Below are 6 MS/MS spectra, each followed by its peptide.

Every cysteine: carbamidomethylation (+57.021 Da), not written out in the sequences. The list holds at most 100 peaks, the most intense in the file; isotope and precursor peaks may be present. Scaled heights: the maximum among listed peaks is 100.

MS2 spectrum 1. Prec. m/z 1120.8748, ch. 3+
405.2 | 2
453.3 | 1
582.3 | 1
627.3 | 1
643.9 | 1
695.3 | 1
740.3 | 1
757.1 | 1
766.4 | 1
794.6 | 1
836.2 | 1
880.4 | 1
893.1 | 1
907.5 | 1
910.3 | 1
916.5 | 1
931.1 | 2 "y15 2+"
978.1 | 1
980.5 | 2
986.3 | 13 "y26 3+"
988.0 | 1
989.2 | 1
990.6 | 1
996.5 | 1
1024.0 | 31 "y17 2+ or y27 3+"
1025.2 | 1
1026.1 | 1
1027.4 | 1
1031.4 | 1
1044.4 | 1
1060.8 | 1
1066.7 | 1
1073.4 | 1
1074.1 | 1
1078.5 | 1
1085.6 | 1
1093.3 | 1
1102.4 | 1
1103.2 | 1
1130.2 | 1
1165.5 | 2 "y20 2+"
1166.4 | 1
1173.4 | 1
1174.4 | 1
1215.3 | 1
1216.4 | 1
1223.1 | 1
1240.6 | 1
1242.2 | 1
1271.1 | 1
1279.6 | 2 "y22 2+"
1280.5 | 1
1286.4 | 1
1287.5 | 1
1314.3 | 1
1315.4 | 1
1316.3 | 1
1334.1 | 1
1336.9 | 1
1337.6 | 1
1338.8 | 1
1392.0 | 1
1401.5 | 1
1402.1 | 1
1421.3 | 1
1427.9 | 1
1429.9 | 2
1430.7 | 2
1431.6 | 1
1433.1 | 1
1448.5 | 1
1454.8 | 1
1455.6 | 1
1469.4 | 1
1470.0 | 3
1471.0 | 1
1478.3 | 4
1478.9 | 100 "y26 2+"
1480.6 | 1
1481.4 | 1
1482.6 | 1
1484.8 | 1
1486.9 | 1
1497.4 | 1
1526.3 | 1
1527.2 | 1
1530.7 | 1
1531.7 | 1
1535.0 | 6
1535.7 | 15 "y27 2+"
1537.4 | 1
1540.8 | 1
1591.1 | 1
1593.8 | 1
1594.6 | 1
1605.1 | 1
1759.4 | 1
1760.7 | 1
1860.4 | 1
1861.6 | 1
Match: YQLPGEDLDALVSVTNDEDLEHLVLEYDR
P(correct): 0.90

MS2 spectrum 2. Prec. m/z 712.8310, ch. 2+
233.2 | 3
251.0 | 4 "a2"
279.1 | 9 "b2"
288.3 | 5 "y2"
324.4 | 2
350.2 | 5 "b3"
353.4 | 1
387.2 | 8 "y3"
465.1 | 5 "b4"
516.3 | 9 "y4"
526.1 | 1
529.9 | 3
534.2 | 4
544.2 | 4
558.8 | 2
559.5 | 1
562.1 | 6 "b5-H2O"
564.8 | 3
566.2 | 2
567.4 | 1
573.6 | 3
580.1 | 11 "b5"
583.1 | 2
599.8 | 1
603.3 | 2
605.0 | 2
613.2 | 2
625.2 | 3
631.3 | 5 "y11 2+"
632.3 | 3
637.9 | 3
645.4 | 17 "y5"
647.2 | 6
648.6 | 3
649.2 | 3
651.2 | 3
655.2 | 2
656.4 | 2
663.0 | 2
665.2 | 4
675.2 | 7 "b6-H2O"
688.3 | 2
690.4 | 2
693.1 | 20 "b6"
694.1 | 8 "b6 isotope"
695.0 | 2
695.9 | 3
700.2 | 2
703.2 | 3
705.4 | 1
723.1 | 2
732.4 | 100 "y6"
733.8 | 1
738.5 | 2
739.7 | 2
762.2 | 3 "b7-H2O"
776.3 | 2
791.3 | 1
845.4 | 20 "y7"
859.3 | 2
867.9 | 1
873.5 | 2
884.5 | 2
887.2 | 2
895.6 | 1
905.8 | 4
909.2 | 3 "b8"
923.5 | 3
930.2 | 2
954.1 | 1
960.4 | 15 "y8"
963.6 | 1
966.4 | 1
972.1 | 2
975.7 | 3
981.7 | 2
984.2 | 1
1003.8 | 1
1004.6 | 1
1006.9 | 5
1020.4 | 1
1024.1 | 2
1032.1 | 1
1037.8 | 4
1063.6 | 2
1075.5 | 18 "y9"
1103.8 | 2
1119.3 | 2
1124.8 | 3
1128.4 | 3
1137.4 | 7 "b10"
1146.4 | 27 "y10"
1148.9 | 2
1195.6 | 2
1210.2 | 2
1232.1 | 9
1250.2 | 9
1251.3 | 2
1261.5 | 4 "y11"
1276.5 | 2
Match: YDADDISEEVLR
P(correct): 0.99

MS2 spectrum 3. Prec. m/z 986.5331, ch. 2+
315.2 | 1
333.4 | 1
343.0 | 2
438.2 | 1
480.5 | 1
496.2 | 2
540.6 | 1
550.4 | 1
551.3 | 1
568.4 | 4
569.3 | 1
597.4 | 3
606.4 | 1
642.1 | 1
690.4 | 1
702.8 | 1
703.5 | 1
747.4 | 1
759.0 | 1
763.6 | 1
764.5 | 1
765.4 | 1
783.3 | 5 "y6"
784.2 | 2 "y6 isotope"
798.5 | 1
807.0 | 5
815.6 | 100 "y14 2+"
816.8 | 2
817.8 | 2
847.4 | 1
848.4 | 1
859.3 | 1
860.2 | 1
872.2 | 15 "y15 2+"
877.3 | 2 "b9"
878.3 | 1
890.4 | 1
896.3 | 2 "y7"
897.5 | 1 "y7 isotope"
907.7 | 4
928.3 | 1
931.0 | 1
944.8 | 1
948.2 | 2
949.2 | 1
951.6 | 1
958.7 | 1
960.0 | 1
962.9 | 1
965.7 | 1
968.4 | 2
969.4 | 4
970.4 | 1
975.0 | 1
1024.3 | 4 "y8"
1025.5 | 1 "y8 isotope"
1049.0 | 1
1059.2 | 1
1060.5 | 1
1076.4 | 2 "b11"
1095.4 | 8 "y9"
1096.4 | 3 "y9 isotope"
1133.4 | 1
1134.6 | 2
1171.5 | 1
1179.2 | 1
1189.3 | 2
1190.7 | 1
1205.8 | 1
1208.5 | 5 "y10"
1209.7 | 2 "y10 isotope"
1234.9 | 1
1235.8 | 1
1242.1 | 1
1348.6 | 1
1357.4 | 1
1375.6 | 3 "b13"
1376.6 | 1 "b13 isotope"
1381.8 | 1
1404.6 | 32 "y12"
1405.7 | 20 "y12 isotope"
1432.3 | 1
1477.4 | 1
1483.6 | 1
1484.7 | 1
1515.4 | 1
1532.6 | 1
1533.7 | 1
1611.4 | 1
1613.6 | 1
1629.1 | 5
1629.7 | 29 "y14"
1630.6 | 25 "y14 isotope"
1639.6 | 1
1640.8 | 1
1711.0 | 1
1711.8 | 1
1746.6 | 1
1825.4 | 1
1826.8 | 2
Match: ASALPQPVLAQIWTYADK
P(correct): 0.99

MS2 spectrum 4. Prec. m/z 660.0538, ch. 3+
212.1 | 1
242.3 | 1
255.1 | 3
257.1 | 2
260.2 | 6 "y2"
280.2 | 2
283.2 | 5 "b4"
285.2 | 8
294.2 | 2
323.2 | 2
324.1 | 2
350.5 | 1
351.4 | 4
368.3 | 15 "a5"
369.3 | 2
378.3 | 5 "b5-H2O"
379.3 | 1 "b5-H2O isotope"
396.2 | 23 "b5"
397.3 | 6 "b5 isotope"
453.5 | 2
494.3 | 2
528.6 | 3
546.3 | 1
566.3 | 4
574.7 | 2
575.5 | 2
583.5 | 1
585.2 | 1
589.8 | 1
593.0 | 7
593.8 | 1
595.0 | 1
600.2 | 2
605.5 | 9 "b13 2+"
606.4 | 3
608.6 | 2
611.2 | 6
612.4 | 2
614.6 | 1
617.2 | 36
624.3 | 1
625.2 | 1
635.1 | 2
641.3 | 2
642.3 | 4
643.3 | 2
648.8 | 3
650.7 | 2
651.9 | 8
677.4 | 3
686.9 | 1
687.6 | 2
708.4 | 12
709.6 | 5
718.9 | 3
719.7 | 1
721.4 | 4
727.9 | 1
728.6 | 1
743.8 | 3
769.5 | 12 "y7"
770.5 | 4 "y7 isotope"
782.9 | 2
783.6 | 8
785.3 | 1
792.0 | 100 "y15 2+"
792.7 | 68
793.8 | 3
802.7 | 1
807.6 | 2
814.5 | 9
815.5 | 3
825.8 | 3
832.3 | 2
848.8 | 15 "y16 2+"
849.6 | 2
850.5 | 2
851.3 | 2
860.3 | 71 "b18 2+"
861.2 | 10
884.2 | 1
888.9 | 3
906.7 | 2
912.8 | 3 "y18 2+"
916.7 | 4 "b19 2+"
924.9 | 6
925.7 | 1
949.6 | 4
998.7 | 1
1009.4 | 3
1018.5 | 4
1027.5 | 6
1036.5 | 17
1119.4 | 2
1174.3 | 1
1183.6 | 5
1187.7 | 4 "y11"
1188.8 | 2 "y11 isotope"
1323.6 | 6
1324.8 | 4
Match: GPGAIPIGKPAIHPSPIDLK
P(correct): 0.99

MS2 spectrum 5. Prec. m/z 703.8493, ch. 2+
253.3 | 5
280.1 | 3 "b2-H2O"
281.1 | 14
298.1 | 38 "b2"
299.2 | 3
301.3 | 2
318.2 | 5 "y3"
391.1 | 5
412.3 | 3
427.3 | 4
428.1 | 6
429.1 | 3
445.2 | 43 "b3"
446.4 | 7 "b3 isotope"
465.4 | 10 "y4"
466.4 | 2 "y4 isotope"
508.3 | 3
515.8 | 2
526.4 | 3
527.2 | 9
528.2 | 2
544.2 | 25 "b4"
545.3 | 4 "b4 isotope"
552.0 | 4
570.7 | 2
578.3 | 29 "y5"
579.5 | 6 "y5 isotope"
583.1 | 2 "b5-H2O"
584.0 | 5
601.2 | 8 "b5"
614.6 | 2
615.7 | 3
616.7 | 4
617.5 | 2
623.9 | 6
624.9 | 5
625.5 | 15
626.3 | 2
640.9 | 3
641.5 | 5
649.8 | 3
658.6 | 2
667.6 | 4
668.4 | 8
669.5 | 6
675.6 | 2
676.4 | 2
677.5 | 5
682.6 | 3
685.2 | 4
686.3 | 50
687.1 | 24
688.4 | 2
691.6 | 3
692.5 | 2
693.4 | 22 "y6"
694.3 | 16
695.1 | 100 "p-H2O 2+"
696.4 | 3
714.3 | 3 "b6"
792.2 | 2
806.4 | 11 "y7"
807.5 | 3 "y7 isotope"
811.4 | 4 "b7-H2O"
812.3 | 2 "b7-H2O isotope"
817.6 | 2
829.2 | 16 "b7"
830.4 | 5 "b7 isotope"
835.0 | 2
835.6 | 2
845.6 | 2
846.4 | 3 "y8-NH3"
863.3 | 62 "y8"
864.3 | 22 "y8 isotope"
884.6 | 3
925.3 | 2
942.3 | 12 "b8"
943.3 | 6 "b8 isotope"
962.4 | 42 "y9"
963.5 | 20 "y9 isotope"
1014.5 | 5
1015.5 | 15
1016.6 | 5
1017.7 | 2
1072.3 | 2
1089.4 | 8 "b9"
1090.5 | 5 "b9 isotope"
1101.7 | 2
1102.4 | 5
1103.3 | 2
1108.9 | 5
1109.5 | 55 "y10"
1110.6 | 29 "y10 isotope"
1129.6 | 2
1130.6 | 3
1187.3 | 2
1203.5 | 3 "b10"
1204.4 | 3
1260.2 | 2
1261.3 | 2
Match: CHFVGIDIFNGK
P(correct): 0.99

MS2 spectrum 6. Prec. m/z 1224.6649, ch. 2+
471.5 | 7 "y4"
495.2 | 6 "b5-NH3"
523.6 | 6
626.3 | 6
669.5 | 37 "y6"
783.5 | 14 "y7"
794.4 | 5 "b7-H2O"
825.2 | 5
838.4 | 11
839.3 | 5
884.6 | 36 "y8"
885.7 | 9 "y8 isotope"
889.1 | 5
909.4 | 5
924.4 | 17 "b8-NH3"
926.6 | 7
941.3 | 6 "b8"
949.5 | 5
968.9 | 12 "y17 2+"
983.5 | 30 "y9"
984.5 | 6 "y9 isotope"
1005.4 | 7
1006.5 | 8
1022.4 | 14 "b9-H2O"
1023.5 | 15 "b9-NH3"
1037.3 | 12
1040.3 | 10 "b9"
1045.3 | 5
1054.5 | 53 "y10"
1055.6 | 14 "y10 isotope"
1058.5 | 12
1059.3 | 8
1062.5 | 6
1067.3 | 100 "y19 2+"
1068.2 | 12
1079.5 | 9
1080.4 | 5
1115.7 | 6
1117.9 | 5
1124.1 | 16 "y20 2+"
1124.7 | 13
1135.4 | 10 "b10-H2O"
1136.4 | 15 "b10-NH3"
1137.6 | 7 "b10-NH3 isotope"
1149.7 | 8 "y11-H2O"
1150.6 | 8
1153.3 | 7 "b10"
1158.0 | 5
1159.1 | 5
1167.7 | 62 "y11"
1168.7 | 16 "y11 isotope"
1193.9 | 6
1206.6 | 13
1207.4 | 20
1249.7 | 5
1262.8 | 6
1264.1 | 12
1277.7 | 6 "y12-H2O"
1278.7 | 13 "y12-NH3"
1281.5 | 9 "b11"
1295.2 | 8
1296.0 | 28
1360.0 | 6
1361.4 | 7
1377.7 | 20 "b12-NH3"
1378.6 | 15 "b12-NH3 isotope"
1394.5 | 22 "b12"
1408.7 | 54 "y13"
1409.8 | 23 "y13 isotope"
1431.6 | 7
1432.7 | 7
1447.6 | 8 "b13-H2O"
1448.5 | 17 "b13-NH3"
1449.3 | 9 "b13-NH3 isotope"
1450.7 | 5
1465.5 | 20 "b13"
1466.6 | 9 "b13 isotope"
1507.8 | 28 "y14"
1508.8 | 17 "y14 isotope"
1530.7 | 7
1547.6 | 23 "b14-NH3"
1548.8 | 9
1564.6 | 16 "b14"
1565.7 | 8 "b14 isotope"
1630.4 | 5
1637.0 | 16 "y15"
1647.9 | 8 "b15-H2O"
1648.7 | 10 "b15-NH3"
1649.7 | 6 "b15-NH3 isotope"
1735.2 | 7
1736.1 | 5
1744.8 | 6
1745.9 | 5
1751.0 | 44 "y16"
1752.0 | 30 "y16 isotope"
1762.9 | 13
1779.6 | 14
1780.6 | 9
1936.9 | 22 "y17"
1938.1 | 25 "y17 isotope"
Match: NSNPVWNEVLQLAVTNPTKPVK
P(correct): 0.99

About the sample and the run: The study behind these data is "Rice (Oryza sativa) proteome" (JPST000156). This one is from Oryza sativa. The enzyme used for digestion was trypsin. Instrument of acquisition: LTQ Orbitrap. Expect fragment mass errors of up to 0.5 m/z.